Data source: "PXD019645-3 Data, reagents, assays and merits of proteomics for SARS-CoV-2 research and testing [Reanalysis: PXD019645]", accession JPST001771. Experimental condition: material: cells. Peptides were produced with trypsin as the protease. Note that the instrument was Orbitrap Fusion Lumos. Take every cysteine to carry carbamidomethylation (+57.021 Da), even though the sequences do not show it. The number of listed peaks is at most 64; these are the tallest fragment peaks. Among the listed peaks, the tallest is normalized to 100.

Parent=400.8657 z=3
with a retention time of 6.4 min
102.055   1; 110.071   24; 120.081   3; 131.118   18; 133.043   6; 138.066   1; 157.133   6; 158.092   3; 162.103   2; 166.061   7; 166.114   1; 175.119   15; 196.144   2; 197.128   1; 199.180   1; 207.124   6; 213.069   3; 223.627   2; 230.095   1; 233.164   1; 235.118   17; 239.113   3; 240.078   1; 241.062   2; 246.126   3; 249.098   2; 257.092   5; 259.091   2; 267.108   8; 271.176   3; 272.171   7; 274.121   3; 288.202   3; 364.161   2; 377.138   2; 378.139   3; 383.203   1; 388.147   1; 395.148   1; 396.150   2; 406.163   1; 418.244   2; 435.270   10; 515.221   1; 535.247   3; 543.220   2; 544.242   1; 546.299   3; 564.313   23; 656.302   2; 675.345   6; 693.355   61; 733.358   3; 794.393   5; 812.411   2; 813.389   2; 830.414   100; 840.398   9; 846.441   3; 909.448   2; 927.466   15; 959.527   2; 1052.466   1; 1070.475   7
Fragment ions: y1 at 175.119; y2 at 288.202; y3 at 435.270; y4 at 564.313; y5 at 693.355; y6 at 830.414; y7 at 927.466; b2 at 274.121; y1-NH3 at 158.092; y2-NH3 at 271.176; y3-NH3 at 418.244; y4-H2O at 546.299; y5-H2O at 675.345; y6-NH3 at 813.389; y7-H2O at 909.448; y8-NH3 at 1070.475; y8-H2O^2+ at 535.247; a2 at 246.126; internal-PH-CO at 207.124; internal-PH at 235.118; internal-HE-CO at 239.113; internal-HE-H2O at 249.098; internal-EE at 259.091; internal-HE at 267.108; internal-PHE at 364.161; internal-HEE-H2O at 378.139; internal-EEF-H2O at 388.147; internal-CPH at 395.148; internal-HEE at 396.150; internal-EEF at 406.163; internal-HEEF at 543.220; imm E at 102.055; imm H at 110.071; imm F at 120.081; imm C(cam) at 133.043
Sequences that fit:
#1 LCPHEEFLR [99%]
PTMs: only the fixed ones | Molecular formula: C53H81N15O15S | Theoretical neutral mass: 1199.5757 Da | Share of listed intensity explained: 78% | Backbone bonds with an ion: 7 of 8 | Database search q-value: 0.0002